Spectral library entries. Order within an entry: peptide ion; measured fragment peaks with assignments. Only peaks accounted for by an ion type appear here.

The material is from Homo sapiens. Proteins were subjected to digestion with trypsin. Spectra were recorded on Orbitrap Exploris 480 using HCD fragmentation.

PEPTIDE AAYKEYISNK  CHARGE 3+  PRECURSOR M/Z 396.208
pico m/z 129.102, int. 100 y1-H2O
pico m/z 130.086, int. 11 y1-NH3
pico m/z 136.075, int. 47 Y immonium
pico m/z 143.081, int. 8 b2
pico m/z 147.113, int. 14 y1
pico m/z 261.156, int. 6 y2
pico m/z 348.188, int. 26 y3
pico m/z 421.207, int. 6 int(YKE)
pico m/z 441.235, int. 8 y7++
pico m/z 461.268, int. 10 y4
pico m/z 624.326, int. 6 y5
pico m/z 753.378, int. 15 y6
pico m/z 881.471, int. 8 y7
Match probability: 0.99

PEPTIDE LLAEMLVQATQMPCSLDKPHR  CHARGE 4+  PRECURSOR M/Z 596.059
pico m/z 155.082, int. 8 int(AT-H2O)
pico m/z 157.134, int. 31 int(LA-CO)
pico m/z 173.092, int. 9 int(AT)
pico m/z 175.119, int. 30 y1
pico m/z 185.128, int. 17 int(LA)
pico m/z 199.180, int. 72 a2
pico m/z 201.087, int. 19 int(AE)
pico m/z 212.102, int. 11 int(TQ-H2O)
pico m/z 227.175, int. 34 b2
pico m/z 228.135, int. 9 int(VQ)
pico m/z 230.113, int. 28 int(TQ)
pico m/z 245.132, int. 10 int(ML)
pico m/z 283.140, int. 17 int(QAT-H2O)
pico m/z 301.150, int. 13 int(QAT)
pico m/z 332.125, int. 19 int(AEM)
pico m/z 409.230, int. 29 y3
pico m/z 427.255, int. 10 b4
pico m/z 445.209, int. 17 int(LAEM)
pico m/z 526.768, int. 54 y9++
pico m/z 537.326, int. 36 y4
pico m/z 558.293, int. 24 b5
pico m/z 592.287, int. 29 y10++
pico m/z 647.808, int. 13 y11-NH3++
pico m/z 652.355, int. 13 y5
pico m/z 671.383, int. 21 b6
pico m/z 706.837, int. 11 y12++
pico m/z 733.357, int. 8 y13-H2O++
pico m/z 797.879, int. 11 y14-NH3++
pico m/z 806.386, int. 8 y14++
pico m/z 852.469, int. 9 y7
pico m/z 955.479, int. 12 y8
pico m/z 1052.529, int. 100 y9
pico m/z 1183.572, int. 16 y10
Match probability: 0.99

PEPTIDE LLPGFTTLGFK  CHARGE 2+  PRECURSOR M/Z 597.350
pico m/z 120.081, int. 47 F immonium
pico m/z 129.102, int. 32 y1-H2O
pico m/z 130.086, int. 17 y1-NH3
pico m/z 147.113, int. 19 y1
pico m/z 199.181, int. 99 a2
pico m/z 227.176, int. 25 b2
pico m/z 294.183, int. 13 y2
pico m/z 302.152, int. 12 int(PGF)
pico m/z 351.203, int. 19 y3
pico m/z 464.285, int. 10 y4
pico m/z 475.265, int. 9 y9-H2O++
pico m/z 484.262, int. 97 y9++
pico m/z 565.334, int. 12 y5
pico m/z 666.380, int. 33 y6
pico m/z 813.444, int. 38 y7
pico m/z 870.468, int. 100 y8
pico m/z 967.525, int. 57 y9
Match probability: 0.99